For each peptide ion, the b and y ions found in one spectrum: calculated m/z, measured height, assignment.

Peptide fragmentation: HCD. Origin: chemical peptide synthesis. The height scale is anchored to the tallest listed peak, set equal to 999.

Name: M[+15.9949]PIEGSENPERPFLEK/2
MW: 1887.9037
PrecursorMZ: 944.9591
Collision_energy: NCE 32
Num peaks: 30
147.11 178 y1
245.10 540 b2
276.16 182 y2
358.18 967 b3
389.24 186 y3
487.22 319 b4
536.31 33 y4
544.24 65 b5
565.30 34 y9(2+)
631.28 29 b6
633.36 561 y5
701.85 169 y12(2+)
750.84 33 b13(2+)
760.32 64 b7
766.37 269 y13(2+)
789.46 314 y6
822.92 198 y14(2+)
871.44 427 y15(2+)
874.36 69 b8
918.50 58 y7
1015.56 906 y8
1129.60 445 y9
1256.56 220 b11
1258.64 222 y10
1345.67 262 y11
1402.70 999 y12
1531.74 926 y13
1613.76 47 b14
1644.82 224 y14
1741.88 66 y15

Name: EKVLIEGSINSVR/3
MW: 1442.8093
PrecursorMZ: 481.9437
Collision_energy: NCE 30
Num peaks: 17
175.12 119 y1
258.14 57 b2
274.19 51 y2
294.68 49 y5(2+)
357.21 49 b3
361.22 202 y3
470.30 78 b4
475.26 999 y4
544.31 17 y10(2+)
583.38 46 b5
588.35 203 y5
675.38 116 y6
712.42 15 b6
732.40 288 y7
769.45 20 b7
856.48 88 b8
861.44 131 y8

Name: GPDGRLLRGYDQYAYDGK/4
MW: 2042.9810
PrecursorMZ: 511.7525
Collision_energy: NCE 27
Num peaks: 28
147.11 26 y1
155.08 23 b2
204.13 181 y2
241.62 34 y4(2+)
242.12 9 b5(2+)
270.11 8 b3
277.13 37 y5(2+)
319.16 124 y3
358.67 44 y6(2+)
400.88 40 b11(3+)
422.70 2 y7(2+)
433.25 4 b8(2+)
443.56 78 b12(3+)
482.22 423 y4
483.23 168 b5
497.92 8 b13(3+)
521.60 4 b14(3+)
543.30 15 b10(2+)
553.26 495 y5
592.30 35 y15(3+)
600.81 394 b11(2+)
630.64 110 y16(3+)
662.99 12 y17(3+)
664.84 999 b12(2+)
716.33 113 y6
746.37 231 b13(2+)
781.89 50 b14(2+)
844.38 9 y7

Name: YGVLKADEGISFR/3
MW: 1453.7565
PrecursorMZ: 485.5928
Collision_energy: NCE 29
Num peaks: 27
175.12 35 y1
205.11 18 y3(2+)
221.09 181 b2
261.66 16 y4(2+)
290.17 6 y5(2+)
320.16 58 b3
322.19 43 y2
374.21 11 b7(2+)
409.22 415 y3
433.24 10 b4
438.73 8 b8(2+)
467.24 13 b9(2+)
511.77 286 y9(2+)
522.30 63 y4
561.34 6 b5
568.31 336 y10(2+)
579.32 158 y5
617.84 201 y11(2+)
632.38 11 b6
646.35 999 y12(2+)
708.37 79 y6
747.40 22 b7
823.39 98 y7
894.43 243 y8
933.47 104 b9
1022.53 59 y9
1135.61 11 y10

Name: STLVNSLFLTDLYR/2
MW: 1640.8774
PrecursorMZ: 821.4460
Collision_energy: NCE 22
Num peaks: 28
175.12 107 y1
189.09 67 b2
302.17 523 b3
338.18 153 y2
401.24 497 b4
451.27 94 y3
515.28 133 b5
566.29 311 y4
602.31 130 b6
621.33 30 y10(2+)
667.34 494 y5
670.86 105 y11(2+)
715.40 161 b7
727.41 173 y12(2+)
777.93 10 y13(2+)
780.43 520 y6
862.47 98 b8
927.49 999 y7
975.55 73 b9
1040.58 312 y8
1076.60 40 b10
1127.61 349 y9
1191.63 23 b11
1241.65 838 y10
1304.71 23 b12
1340.72 220 y11
1453.80 34 y12
1467.77 18 b13

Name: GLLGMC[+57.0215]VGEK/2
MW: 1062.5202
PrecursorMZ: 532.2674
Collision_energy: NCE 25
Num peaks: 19
147.11 40 y1
171.11 297 b2
276.16 13 y2
284.20 123 b3
333.18 75 y3
341.22 40 b4
362.16 25 y6(2+)
390.67 8 y7(2+)
432.25 31 y4
447.21 728 y8(2+)
472.26 17 b5
503.76 13 y9(2+)
592.28 136 y5
632.29 5 b6
723.32 168 y6
731.36 10 b7
780.34 999 y7
788.38 1 b8
893.42 390 y8

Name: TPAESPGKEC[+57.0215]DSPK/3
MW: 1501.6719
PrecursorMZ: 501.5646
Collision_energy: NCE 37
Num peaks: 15
147.11 159 y1
199.11 193 b2
244.17 534 y2
270.14 102 b3
331.20 451 y3
432.20 113 y7(2+)
460.71 131 y8(2+)
509.24 999 y9(2+)
552.75 601 y10(2+)
606.26 303 y5
652.79 531 y12(2+)
701.32 148 y13(2+)
735.30 480 y6
920.41 296 y8
1017.47 450 y9

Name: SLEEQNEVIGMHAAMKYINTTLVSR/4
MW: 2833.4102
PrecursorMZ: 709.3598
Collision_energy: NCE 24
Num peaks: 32
175.12 40 y1
201.12 730 b2
330.17 244 b3
459.21 135 b4
474.30 25 y4
533.80 23 y9(2+)
535.62 49 y14(3+)
575.35 28 y5
587.27 61 b5
597.85 29 y10(2+)
598.31 307 y16(3+)
636.01 211 y17(3+)
663.37 35 y11(2+)
669.03 246 y18(3+)
682.33 52 b18(3+)
712.04 151 y19(3+)
734.40 123 y13(2+)
750.06 466 y20(3+)
790.44 91 y7
792.74 366 y21(3+)
802.93 65 y14(2+)
835.76 449 y22(3+)
868.45 61 y15(2+)
878.77 999 y23(3+)
887.44 42 b24(3+)
896.96 215 y16(2+)
953.51 239 y17(2+)
1003.04 121 y18(2+)
1066.59 53 y9
1067.56 39 y19(2+)
1124.58 72 y20(2+)
1188.61 40 y21(2+)

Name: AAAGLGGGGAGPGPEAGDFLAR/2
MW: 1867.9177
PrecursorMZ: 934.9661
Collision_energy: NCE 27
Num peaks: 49
143.08 53 b2
175.12 143 y1
214.12 34 b3
246.16 164 y2
271.14 309 b4
359.24 84 y3
384.22 213 b5
441.25 112 b6
498.27 71 b7
506.31 249 y4
555.29 71 b8
565.29 176 y11(2+)
593.80 168 y12(2+)
612.31 158 b9
621.34 57 y5
629.31 29 y13(2+)
657.83 26 y14(2+)
678.36 284 y6
683.35 258 b10
686.34 45 y15(2+)
714.85 104 y16(2+)
740.37 178 b11
743.36 284 y17(2+)
749.39 208 y7
799.90 143 y18(2+)
828.41 268 y19(2+)
837.42 14 b12
863.93 272 y20(2+)
878.44 31 y8
894.44 60 b13
899.45 23 y21(2+)
975.49 305 y9
1032.51 127 y10
1120.54 39 b15
1129.56 903 y11
1186.59 999 y12
1191.58 36 b16
1248.60 9 b17
1257.62 217 y13
1314.64 236 y14
1363.62 16 b18
1371.67 209 y15
1428.69 272 y16
1485.71 624 y17
1510.69 9 b19
1598.79 28 y18
1623.78 15 b20
1655.81 29 y19
1694.81 10 b21

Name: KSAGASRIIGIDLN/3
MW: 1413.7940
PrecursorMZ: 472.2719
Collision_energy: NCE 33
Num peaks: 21
133.06 828 y1
216.13 35 b2
246.14 54 y2
287.17 15 b3
329.69 29 b7(2+)
344.19 13 b4
361.17 5 y3
386.23 37 b8(2+)
415.23 18 b5
442.77 110 b9(2+)
457.28 19 y8(2+)
471.28 225 b10(2+)
527.82 128 b11(2+)
585.34 999 b12(2+)
641.88 64 b13(2+)
658.36 12 b7
771.45 14 b8
884.53 34 b9
941.55 28 b10
1054.64 4 b11
1169.66 68 b12

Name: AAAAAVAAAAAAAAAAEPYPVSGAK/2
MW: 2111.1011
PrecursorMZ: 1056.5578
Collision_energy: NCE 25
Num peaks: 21
362.20 226 y4
455.26 473 b6
526.30 289 b7
558.32 334 y6
597.34 610 b8
668.37 672 b9
739.41 853 b10
810.45 680 b11
818.44 999 y8
881.48 872 b12
947.48 748 y9
952.52 730 b13
1018.52 952 y10
1023.56 506 b14
1089.56 826 y11
1160.59 735 y12
1231.63 759 y13
1302.67 525 y14
1373.71 313 y15
1444.74 478 y16
1515.78 310 y17